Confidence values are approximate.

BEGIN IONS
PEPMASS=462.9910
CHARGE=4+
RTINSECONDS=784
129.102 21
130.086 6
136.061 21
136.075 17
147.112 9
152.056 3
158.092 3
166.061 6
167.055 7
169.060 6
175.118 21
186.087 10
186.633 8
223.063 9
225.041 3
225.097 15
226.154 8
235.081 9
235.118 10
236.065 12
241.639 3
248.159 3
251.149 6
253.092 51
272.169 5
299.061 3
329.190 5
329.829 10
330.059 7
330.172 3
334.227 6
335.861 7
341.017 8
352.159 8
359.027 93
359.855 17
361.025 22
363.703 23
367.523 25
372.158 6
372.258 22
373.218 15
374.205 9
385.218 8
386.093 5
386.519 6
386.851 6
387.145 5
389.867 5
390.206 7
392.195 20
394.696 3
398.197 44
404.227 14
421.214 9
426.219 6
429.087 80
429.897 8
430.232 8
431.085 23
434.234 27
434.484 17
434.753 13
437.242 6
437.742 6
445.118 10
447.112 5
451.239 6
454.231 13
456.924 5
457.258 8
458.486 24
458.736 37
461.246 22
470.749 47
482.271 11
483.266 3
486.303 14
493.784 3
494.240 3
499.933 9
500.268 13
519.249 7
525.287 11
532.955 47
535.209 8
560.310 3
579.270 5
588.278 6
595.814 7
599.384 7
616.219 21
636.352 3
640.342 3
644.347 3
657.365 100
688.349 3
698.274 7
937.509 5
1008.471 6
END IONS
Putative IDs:
#1 DHVDNAIRRDPVTGQR 90%
Calculated monoisotopic mass: 1847.9351 Da | Precursor mass error: -0.1 ppm | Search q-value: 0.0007 | From protein: PKHD-type hydroxylase CC_0027 (CC_0027, Q9AC39) | Neutral mass: 1847.935 Da
Annotated peaks: 158.092 is y1-NH3, 175.118 is y1, 225.097 is a2, 235.081 is b2-H2O, 253.092 is b2, 352.159 is b3, 359.855 is b9+++, 398.197 is b10+++, 434.234 is y15++++, 434.484 is y15++++ 13C, 458.486 is p-H2O++++, 458.736 is p-NH3++++, 461.246 is y4, 499.933 is y13+++, 500.268 is y13+++ 13C, 525.287 is RRDP internal, 532.955 is y14+++, 560.310 is y5, 588.278 is b10-NH3++, 640.342 is y6-NH3, 657.365 is y6

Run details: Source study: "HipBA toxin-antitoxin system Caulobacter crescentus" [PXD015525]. organism=Caulobacter vibrioides NA1000. Recorded for this sample: strain: NA1000; material: cells; genotype: wild type; time: exponential phase; medium: PYE; extract: SCX fraction, IMAC phosphopeptide enrichment. Proteins were subjected to digestion with trypsin. Setup: Q Exactive, HCD.